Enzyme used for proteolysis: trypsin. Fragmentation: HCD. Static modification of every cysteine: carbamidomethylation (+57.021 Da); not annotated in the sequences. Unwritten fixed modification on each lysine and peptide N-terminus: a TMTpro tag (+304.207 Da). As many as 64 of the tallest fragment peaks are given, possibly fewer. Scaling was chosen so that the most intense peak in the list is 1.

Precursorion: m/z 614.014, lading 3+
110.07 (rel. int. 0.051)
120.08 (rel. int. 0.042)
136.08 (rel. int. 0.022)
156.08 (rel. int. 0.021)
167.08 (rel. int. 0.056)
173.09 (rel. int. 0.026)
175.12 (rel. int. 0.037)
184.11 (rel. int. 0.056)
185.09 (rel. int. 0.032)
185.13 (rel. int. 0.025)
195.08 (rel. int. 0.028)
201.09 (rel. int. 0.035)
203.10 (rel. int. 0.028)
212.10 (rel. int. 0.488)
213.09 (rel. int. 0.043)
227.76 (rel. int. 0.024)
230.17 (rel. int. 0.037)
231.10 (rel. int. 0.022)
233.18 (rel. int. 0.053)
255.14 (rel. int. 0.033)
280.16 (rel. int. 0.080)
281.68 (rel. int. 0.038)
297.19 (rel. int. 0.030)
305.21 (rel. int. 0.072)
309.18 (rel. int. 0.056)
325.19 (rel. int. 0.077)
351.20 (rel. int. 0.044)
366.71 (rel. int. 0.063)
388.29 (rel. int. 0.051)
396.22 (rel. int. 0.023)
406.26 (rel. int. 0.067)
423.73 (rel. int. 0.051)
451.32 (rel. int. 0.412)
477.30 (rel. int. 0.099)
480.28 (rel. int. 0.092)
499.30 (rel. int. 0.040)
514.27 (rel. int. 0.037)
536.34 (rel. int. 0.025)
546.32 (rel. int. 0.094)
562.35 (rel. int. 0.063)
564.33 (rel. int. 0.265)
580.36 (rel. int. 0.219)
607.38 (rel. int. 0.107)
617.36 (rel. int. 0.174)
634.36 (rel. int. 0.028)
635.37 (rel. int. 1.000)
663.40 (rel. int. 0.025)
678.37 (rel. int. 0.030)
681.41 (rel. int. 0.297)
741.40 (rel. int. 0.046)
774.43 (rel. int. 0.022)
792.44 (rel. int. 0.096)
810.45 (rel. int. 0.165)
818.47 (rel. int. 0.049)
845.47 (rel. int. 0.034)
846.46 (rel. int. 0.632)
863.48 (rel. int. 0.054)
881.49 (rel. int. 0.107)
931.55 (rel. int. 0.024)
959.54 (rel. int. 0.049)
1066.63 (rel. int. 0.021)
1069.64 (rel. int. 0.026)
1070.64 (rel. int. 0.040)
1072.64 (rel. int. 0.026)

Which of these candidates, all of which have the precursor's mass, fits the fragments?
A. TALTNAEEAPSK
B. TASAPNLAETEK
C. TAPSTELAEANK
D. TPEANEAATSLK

Option B.

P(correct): 0.99
Fragment assignments: AE-28 internal (173.09) | PN-28 internal (184.11) | LA internal (185.13) | AE internal (201.09) | ET-28 internal (203.10) | PN internal (212.10) | ET-18 internal (213.09) | ET internal (231.10) | y2-18^2 (281.68) | whole tag (305.21) | PNL internal (325.19) | APNL internal (396.22) | b1 (406.26) | y1 (451.32) | b2 (477.30) | a3 (536.34) | b3-18 (546.32) | y2-18 (562.35) | b3 (564.33) | y2 (580.36) | a4 (607.38) | b4-18 (617.36) | b4 (635.37) | y3-18 (663.40) | y3 (681.41) | y4-18 (792.44) | y4 (810.45) | a6 (818.47) | b6 (846.46) | y5-18 (863.48) | y5 (881.49) | a7 (931.55) | b7 (959.54)